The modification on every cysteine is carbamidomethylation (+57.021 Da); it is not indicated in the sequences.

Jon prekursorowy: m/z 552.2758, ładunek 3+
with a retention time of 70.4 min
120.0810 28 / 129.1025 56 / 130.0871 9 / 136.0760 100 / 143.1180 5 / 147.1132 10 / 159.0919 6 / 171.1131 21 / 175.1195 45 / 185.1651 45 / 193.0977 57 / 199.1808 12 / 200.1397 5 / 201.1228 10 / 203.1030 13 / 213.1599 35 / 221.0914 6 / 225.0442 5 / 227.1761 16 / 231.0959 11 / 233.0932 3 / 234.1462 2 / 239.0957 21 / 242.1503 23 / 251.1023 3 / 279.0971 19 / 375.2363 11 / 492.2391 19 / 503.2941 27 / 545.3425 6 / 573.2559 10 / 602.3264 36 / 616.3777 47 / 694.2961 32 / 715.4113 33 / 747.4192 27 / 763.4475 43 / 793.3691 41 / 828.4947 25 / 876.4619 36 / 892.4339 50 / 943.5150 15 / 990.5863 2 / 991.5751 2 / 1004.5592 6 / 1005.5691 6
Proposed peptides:
* GYTEEAKEMLQSIR | secure
Modifications: none
Elemental formula: C70H115N19O25S
Monoisotopic mass: 1653.8032 Da
Bond coverage: 8 of 13
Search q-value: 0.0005
Source protein: Sugar transport protein 4 (STP4, Q39228)
Protein positions: 232-245
Measured neutral mass: 1653.806 Da
Assignments:
m/z 136.0760: immonium Y
m/z 175.1195: y1
m/z 193.0977: a2
m/z 221.0914: b2
m/z 375.2363: y3
m/z 503.2941: y4
m/z 616.3777: y5
m/z 747.4192: y6
m/z 876.4619: y7
m/z 1004.5592: y8
m/z 1005.5691: y8 isotope

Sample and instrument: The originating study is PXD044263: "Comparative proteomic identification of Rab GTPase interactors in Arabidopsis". Taxonomy: Arabidopsis thaliana. Experimental condition: strain: Col-0; material: roots; treatment: naphthyl acetic acid; dose: 5 µM; time: 3 days after treatment (17 days growth); medium: 0.3x Murashige and Skoog, 1% sucrose, liquid; extract: anti-GFP co-immunoprecipitation of crosslinked microsomes. Peptides were generated by digestion with trypsin. The experiment used Q Exactive as its mass spectrometer.